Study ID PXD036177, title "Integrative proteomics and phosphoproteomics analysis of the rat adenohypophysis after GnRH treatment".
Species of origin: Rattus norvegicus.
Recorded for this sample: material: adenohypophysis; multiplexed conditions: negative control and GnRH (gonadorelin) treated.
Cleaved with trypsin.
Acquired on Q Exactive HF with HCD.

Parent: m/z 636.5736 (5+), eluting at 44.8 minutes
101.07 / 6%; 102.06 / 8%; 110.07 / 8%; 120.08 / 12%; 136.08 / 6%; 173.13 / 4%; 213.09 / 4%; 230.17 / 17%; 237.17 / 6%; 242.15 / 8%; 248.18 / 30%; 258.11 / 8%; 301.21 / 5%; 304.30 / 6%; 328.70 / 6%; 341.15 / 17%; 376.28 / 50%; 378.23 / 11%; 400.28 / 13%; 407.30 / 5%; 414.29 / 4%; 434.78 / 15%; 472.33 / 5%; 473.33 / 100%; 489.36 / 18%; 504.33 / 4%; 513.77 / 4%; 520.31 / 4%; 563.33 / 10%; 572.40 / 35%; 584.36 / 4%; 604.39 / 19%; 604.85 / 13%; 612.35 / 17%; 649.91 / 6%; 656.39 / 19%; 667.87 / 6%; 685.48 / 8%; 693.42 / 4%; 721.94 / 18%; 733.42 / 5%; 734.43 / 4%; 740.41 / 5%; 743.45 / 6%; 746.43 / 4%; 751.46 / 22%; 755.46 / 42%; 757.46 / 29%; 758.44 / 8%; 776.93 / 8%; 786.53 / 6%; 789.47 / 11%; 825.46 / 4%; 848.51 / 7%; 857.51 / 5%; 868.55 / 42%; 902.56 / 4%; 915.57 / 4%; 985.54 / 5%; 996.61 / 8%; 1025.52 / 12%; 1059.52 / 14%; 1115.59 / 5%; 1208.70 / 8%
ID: [TMT6plex]-ILK[TMT6plex]PGTTESGALSLEPSHIGDLQK[TMT6plex] - firm, 99%
Elemental formula: C133[13C]12H243N32[15N]3O43 | Error: +3.1 ppm | Bonds covered: 13 of 23 | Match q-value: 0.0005 | Observed mass: 3177.832 Da | Residues the ladder does not order: I1-K3, P4-E8, L14-E15, P16-S17, G20-L22
Peak identities:
101.07 immonium Q
102.06 immonium E
110.07 immonium H
230.17 intact tag
242.15 int. GAL
376.28 y1
407.30 b3²⁺
504.33 y2
520.31 y7²⁺
612.35 y9²⁺
649.91 b8²⁺
667.87 y10-H2O²⁺
693.42 b9²⁺
721.94 b10²⁺
733.42 y11²⁺
757.46 b11²⁺
776.93 y12²⁺
789.47 y5
848.51 b13-H2O²⁺
857.51 b13²⁺
902.56 y6